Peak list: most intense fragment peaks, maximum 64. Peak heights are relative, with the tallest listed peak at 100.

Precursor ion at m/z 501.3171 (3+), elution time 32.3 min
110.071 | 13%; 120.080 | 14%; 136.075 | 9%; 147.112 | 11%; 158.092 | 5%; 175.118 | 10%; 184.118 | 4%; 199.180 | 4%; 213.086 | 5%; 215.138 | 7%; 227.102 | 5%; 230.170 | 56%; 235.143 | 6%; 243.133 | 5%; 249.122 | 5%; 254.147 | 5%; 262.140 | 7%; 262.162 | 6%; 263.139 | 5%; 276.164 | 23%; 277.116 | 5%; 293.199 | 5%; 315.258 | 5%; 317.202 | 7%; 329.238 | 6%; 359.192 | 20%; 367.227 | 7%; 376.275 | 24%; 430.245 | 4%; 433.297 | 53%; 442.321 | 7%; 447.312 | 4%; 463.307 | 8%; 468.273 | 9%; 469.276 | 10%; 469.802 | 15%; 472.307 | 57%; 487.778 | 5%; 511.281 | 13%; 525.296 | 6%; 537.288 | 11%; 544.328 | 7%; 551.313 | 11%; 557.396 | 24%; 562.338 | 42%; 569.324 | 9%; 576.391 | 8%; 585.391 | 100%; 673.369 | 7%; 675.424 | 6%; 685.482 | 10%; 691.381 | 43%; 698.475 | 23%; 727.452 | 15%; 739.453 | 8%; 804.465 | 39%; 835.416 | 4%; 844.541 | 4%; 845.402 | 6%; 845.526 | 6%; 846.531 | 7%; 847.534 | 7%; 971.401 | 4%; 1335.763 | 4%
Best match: K(tmt)NIILEEGK(tmt)
Confidence: strong
Modifications: a TMT 6/10/11-plex tag on K1 and a TMT 6/10/11-plex tag on K9; Formula: C62[13C]8H122N14[15N]2O19; Monoisotopic mass: 1500.9281 Da; Error: +0.9 ppm; Backbone bonds with an ion: 7 of 8; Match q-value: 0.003; From protein: ADF-H domain-containing protein (MANF, A0ABI7ZQ15); Protein positions: 89-97; Organism: Felis catus
Matched peaks: {"int. LE-CO": 215.138, "whole tag": 230.170, "int. LE": 243.133, "b3 2+": 293.199, "y1": 376.275, "y2": 433.297, "b2": 472.307, "y3-H2O": 544.328, "a3": 557.396, "y3": 562.338, "b3": 585.391, "y4-H2O": 673.369, "y4": 691.381, "b4": 698.475, "y5": 804.465}

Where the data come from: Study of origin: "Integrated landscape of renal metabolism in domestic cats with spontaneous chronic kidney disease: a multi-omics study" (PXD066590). Derived from Felis catus. Conditions of this sample: material: kidney medulla. The enzyme used for digestion was trypsin. Measured on Orbitrap Fusion Lumos.